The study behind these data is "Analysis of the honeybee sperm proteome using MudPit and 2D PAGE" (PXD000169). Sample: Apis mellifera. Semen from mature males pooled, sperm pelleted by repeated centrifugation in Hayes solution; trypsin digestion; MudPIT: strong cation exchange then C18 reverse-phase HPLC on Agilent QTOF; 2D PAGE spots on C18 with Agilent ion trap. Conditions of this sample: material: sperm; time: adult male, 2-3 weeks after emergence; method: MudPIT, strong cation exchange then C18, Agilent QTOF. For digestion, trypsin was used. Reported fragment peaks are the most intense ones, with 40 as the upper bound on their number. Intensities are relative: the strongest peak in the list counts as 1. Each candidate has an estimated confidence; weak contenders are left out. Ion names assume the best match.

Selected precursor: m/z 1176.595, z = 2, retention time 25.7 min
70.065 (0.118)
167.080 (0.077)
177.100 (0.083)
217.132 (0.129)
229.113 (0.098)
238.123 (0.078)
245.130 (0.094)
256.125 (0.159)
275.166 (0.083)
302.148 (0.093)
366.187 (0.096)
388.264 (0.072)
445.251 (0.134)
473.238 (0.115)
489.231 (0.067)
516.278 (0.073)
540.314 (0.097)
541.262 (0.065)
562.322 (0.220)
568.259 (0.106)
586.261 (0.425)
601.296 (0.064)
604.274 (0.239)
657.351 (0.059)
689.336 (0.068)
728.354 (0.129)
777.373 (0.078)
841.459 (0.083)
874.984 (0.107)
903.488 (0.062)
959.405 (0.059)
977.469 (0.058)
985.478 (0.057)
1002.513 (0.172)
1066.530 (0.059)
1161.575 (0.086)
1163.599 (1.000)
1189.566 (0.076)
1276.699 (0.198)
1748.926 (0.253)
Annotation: imm. P at 70.07; a2 at 177.10; internal-PF-CO at 217.13; internal-PSA-H2O at 238.12; internal-PF at 245.13; internal-PSA at 256.13; y2 at 275.17; y3 at 388.26; internal-PFEV at 473.24; y5 at 562.32; b7-H2O at 586.26; b7 at 604.27; internal-PYNNLS at 689.34; y15²⁺ at 874.98; y8 at 903.49; b10-H2O at 959.41; b10 at 977.47; y18²⁺ at 1002.51; y9 at 1066.53; y10 at 1163.60; b12 at 1189.57; y11 at 1276.70; y15 at 1748.93
Candidate: GFGSPSAPFEVIPYNNLSSLQK
Chance of being right: 0.90
PTMs: none
Intensity explained: 73%
Bonds covered: 10 of 21
Order taken from the database: G1-S4, P5-A7, P8-E10, N15-L17, Q21-K22